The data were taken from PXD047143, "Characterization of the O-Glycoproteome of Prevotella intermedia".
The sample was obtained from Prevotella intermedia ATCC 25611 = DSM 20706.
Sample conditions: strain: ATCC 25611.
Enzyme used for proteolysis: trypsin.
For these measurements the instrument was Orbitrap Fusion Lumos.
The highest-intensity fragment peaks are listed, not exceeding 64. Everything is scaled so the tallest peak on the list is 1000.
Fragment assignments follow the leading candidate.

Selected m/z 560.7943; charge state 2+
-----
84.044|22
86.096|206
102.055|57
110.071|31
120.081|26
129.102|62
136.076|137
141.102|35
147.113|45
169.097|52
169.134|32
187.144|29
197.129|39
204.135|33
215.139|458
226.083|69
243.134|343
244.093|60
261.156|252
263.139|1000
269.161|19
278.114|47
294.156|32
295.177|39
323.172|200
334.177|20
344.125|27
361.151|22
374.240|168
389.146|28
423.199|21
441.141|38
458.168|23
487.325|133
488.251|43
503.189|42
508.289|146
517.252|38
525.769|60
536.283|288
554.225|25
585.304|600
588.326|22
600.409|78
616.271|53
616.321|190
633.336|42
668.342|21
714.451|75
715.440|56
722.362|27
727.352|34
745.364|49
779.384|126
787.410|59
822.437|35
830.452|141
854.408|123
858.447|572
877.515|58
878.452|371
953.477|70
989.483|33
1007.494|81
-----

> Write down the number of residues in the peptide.
Residue count: 11.

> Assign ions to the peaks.
y2 +PF: 263.139
y3 +A: 334.177
y5 +PG: 488.251
y6 +P: 585.304
y7 +H: 722.362
y8 +G: 779.384
y9 +V: 878.452
y10 +E: 1007.494
b2 +LE: 243.134
b5 +VGH: 536.283
b6 +P: 633.336
b8 +PG: 787.410
b9 +A: 858.447
y10-H2O: 989.483
a2: 215.139
a5: 508.289
a9: 830.452
internal AP-CO: 141.102
internal AP: 169.097
internal VGH: 294.156
internal PPGA: 323.172
internal EVGH: 423.199
imm E-H2O: 84.044
imm L/I: 86.096
imm E: 102.055
imm H: 110.071
imm F: 120.081

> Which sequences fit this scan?
LEVGHPPGAPF (near certain)

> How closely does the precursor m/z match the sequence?
Error +2.5 ppm vs. calculated m/z 560.7929.

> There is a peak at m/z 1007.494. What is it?
m/z 1007.494 corresponds to y10, i.e. the last 10 residues (EVGHPPGAPF), charge 1+.

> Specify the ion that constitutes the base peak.
For m/z 263.139, the assignment is y2: the last 2 residues (PF), charge 1+.